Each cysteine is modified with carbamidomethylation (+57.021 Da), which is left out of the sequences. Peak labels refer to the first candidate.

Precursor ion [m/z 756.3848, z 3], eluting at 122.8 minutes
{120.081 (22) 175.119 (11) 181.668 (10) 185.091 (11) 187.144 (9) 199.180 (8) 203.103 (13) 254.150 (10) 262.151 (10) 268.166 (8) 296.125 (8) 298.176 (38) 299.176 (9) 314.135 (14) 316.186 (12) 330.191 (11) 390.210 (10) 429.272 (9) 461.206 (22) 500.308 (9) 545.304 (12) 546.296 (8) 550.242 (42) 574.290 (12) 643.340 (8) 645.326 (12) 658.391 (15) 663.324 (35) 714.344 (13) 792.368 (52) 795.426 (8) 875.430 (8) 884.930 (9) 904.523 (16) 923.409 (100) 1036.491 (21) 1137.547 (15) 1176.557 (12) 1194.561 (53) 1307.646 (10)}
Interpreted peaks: 175.119 (y_1 +R) | 262.151 (y_2 +S) | 390.210 (y_3 +Q) | 550.242 (y_4 +C) | 663.324 (y_5 +L) | 792.368 (y_6 +E) | 923.409 (y_7 +M) | 1036.491 (y_8 +I) | 1137.547 (y_9 +T) | 1194.561 (y_10 +G) | 1307.646 (y_11 +I) | 203.103 (b_2 +TT) | 316.186 (b_3 +I) | 429.272 (b_4 +I) | 500.308 (b_5 +A) | 1176.557 (y_10-H2O) | 185.091 (b_2-H2O) | 298.176 (b_3-H2O) | 795.426 (b_8-H2O) | 296.125 (int(PSE-H2O)) | 314.135 (int(PSE)) | 461.206 (int(PSEF)) | 574.290 (int(PSEFI)) | 120.081 (F immonium)
Interpretation: TTIIAPSEFIGTIMELCQSR (very strong, 99%)
Mods: only the fixed ones; Molecular formula: C98H163N25O32S2; Monoisotopic mass: 2266.1337 Da; Mass error: -0.5 ppm; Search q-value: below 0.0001; Protein match: Elongation factor 4 (lepA, P9WK97); Position in protein: 455-474

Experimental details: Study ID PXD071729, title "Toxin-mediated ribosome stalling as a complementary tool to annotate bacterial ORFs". Source organism: Mycobacterium tuberculosis H37Rv. Protease: trypsin. The mass spectrometer used for acquisition was Orbitrap Eclipse.